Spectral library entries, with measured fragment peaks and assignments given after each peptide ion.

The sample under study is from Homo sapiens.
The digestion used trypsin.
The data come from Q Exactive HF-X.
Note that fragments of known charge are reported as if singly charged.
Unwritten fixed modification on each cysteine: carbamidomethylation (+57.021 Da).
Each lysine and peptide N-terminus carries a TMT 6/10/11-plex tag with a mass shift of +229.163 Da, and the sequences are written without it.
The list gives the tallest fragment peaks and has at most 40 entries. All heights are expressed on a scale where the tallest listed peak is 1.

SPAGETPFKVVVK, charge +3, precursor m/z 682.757
• 110.072,0.083
• 120.081,0.049 <immonium F>
• 136.076,0.046
• 173.150,0.093
• 175.119,0.063
• 175.157,0.042
• 176.160,0.066
• 186.154,0.048
• 188.160,0.058
• 230.171,0.946 <intact tag>
• 289.208,0.214 <a1>
• 317.203,0.430 <b1>
• 355.162,0.043 <internal PAGE>
• 376.277,0.302 <y1>
• 442.278,0.095
• 473.330,0.041
• 475.345,0.166 <y2>
• 485.294,0.050 <b3>
• 542.317,0.056 <b4>
• 574.415,0.168 <y3>
• 671.358,0.134 <b5>
• 673.484,0.130 <y4>
• 772.406,0.125 <b6>
• 1030.742,0.074 <y5>
• 1118.741,0.115
• 1274.864,0.271 <y7>
• 1345.794,0.047
• 1374.791,0.197
• 1375.911,0.096 <y8>
• 1472.856,0.145 <b10>
• 1561.978,0.066 <y10>
• 1572.929,0.117
• 1670.995,0.059 <b12>
• 1731.071,0.305
• 1733.007,0.054
• 1818.102,0.081
• 1872.126,0.046
• 1890.141,0.689
• 2002.237,0.042
• 2047.266,1.000
Chance of being right: 0.99

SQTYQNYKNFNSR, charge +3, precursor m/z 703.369
• 101.071,0.031 <immonium Q>
• 112.087,0.029 <immonium R-NH3>
• 136.076,0.115 <immonium Y>
• 155.126,0.028
• 158.093,0.036 <y1-NH3>
• 173.150,0.040
• 175.119,0.157 <y1>
• 186.153,0.028
• 188.160,0.029
• 230.171,0.349 <intact tag>
• 276.167,0.192
• 317.203,0.051 <b1>
• 445.262,0.054 <b2>
• 473.330,0.038
• 546.310,0.092 <b3>
• 587.430,0.054
• 637.308,0.037 <y5>
• 672.368,0.032
• 695.422,0.094
• 709.373,0.042 <b4>
• 734.498,0.035
• 837.434,0.035 <b5>
• 952.477,0.037
• 1001.652,0.037
• 1130.701,0.116
• 1248.733,0.169
• 1251.743,0.135
• 1346.829,0.037
• 1406.864,1.000
• 1472.799,0.029
• 1586.842,0.035
• 1794.847,0.042
• 1798.865,0.030
• 1879.937,0.033
• 1933.953,0.047
• 1935.957,0.097
• 1950.974,0.123
• 1952.978,0.280
• 2091.079,0.072
• 2109.099,0.455
Chance of being right: 0.99

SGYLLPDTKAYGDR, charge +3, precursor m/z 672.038
• 110.072,0.212
• 112.087,0.074 <immonium R-NH3>
• 120.081,0.072
• 136.076,0.188 <immonium Y>
• 158.093,0.091 <y1-NH3>
• 173.150,0.097
• 175.120,0.723 <y1>
• 201.124,0.111
• 221.096,0.193
• 229.119,0.081
• 230.171,1.000 <intact tag>
• 286.141,0.092
• 301.245,0.081
• 317.203,0.139 <b1>
• 329.240,0.139
• 374.225,0.124 <b2>
• 376.277,0.138
• 442.324,0.090
• 461.208,0.111
• 479.218,0.252
• 509.294,0.139 <a3>
• 523.346,0.087
• 537.289,0.451 <b3>
• 539.341,0.071
• 571.367,0.312
• 622.378,0.099 <a4>
• 644.421,0.083
• 650.374,0.438 <b4>
• 751.422,0.108
• 763.458,0.243 <b5>
• 871.472,0.093
• 1039.577,0.577 <y7>
• 1077.546,0.074
• 1251.656,0.371 <y9>
• 1472.840,0.080
• 1601.940,0.080
• 1840.985,0.117
• 1856.984,0.100
• 1858.990,0.337
• 2015.111,0.666
Chance of being right: 0.99

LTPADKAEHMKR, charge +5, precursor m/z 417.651
• 110.072,0.309 <immonium H>
• 141.103,0.045
• 173.150,0.067
• 175.120,0.168 <y1>
• 176.160,0.057
• 230.171,1.000 <intact tag>
• 247.198,0.044
• 248.181,0.100
• 303.224,0.055
• 315.260,0.312 <a1>
• 331.219,0.465
• 343.255,0.671 <b1>
• 374.225,0.114
• 376.277,0.113
• 390.256,0.514
• 400.241,0.155
• 400.277,0.244
• 426.293,0.164 <b2-H2O>
• 444.303,0.694 <b2>
• 485.253,0.056
• 518.261,0.049
• 544.331,0.063 <internal ADK>
• 641.385,0.043 <internal PADK>
• 663.419,0.068 <y3>
• 783.450,0.058 <y4-NH3>
• 800.478,0.392 <y4>
• 929.521,0.066 <y5>
• 1000.559,0.150 <y6>
• 1201.694,0.185
• 1315.718,0.215
• 1358.819,0.309
• 1386.756,0.119
• 1388.763,0.175
• 1456.824,0.049
• 1472.845,0.635 <y8>
• 1484.813,0.146
• 1487.818,0.052
• 1544.885,0.797
• 1623.916,0.042 <y10-NH3>
• 1641.938,0.399
Chance of being right: 0.99

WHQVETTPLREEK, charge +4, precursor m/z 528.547
• 101.071,0.233 <immonium Q>
• 102.055,0.053 <immonium E>
• 110.071,0.110 <immonium H>
• 159.092,0.064 <immonium W>
• 173.150,0.049
• 183.113,0.072
• 214.570,0.051
• 222.103,0.117
• 230.171,0.439 <intact tag>
• 248.181,0.122
• 304.219,0.067
• 376.276,0.117 <y1>
• 388.256,0.067 <a1>
• 416.251,0.260 <b1>
• 505.320,0.059 <y2>
• 508.289,0.063
• 525.315,1.000 <a2>
• 553.310,0.677 <b2>
• 570.337,0.436
• 634.363,0.114 <y3>
• 653.374,0.156 <a3>
• 681.369,0.538 <b3>
• 735.416,0.223
• 773.439,0.050 <y4-NH3>
• 780.436,0.043 <b4>
• 983.576,0.148 <y6-NH3>
• 1000.601,0.302 <y6>
• 1047.578,0.047
• 1101.650,0.071 <y7>
• 1158.670,0.071
• 1174.614,0.074
• 1177.623,0.048
• 1202.697,0.391 <y8>
• 1274.686,0.073
• 1313.728,0.113 <y9-H2O>
• 1331.741,0.417 <y9>
• 1430.809,0.251 <y10>
• 1541.847,0.085 <y11-NH3>
• 1559.868,0.047
• 2095.148,0.059
Chance of being right: 0.99